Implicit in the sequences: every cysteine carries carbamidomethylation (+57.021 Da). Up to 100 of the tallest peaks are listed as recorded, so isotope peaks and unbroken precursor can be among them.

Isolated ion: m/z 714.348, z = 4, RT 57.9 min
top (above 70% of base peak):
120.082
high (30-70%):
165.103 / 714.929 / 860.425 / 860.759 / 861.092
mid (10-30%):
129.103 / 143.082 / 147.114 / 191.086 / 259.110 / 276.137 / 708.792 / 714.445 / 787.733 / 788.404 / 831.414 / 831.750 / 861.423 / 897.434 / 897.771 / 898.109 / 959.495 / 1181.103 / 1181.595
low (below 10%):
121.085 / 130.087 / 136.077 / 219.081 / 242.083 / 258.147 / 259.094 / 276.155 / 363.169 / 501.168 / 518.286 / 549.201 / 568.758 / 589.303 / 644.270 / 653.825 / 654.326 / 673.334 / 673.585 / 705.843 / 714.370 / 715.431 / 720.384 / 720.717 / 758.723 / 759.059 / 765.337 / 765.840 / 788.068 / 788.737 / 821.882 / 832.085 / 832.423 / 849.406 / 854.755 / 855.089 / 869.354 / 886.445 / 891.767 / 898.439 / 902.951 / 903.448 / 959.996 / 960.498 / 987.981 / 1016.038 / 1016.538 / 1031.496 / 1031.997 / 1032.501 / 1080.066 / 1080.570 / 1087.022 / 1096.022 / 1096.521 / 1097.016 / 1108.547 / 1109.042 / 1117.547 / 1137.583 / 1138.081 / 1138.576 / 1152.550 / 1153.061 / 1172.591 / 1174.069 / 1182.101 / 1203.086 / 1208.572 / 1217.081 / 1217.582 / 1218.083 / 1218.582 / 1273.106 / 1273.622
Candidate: FQSMSDQIINRIDEMGTRVDELEK
Posterior probability: 0.99
Modified residues: none
Formula: C119H196N34O43S2
Matched intensity: 60%
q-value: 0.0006
Protein: Heat shock factor-binding protein 1 (LOC113493208, A0A7E5VEX7)
Position in protein: 45-68
Residues whose order the peaks leave open: F1-Q2, N10-D13, M15-D20, E21-L22
Peak labels: 147.11 y1; 276.16 y2; 518.29 y4; 589.30 y10²⁺; 653.83 y11²⁺; 902.95 y15²⁺; 959.50 y16²⁺; 1016.04 y17²⁺; 1080.07 y18²⁺; 720.38 y18³⁺; 1137.58 y19²⁺; 758.72 y19³⁺; 1181.10 y20²⁺; 787.73 y20³⁺; 831.41 y21³⁺; 276.14 b2; 363.17 b3; 860.43 b22³⁺; 129.10 y1-H2O; 130.09 y1-NH3; 258.15 y2-H2O; 1172.59 y20-NH3²⁺; 259.11 b2-NH3; 191.09 internal-SM-CO; 219.08 internal-SM; 120.08 imm. F; 121.09 imm. F M+1; 654.33 y11²⁺ M+1; 720.72 y18³⁺ M+1; 759.06 y19³⁺ M+1; 788.07 y20³⁺ M+1; 788.40 y20³⁺ M+2; 788.74 y20³⁺ M+3; 831.75 y21³⁺ M+1; 832.09 y21³⁺ M+2; 832.42 y21³⁺ M+3; 860.76 b22³⁺ M+1; 861.09 b22³⁺ M+2; 861.42 b22³⁺ M+3; 903.45 y15²⁺ M+1; 960.00 y16²⁺ M+1; 960.50 y16²⁺ M+2; 1016.54 y17²⁺ M+1; 1080.57 y18²⁺ M+1; 1138.08 y19²⁺ M+1; 1138.58 y19²⁺ M+2; 1181.60 y20²⁺ M+1; 1182.10 y20²⁺ M+2

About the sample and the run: The sample was obtained from Trichoplusia ni. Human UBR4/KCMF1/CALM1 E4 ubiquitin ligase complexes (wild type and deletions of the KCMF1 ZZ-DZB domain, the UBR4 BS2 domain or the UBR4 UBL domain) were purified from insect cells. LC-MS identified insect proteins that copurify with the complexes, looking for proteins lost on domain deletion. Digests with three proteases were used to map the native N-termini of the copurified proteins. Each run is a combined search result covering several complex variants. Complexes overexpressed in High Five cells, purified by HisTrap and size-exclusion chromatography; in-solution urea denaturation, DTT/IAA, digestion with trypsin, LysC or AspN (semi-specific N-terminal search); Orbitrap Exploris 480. The sample: strain: High Five cells; material: purified recombinant human UBR4/KCMF1/CALM1 complex with copurified insect proteins; extract: HisTrap affinity and size-exclusion purification. Proteins were proteolysed with trypsin. Setup: Orbitrap Exploris 480, HCD.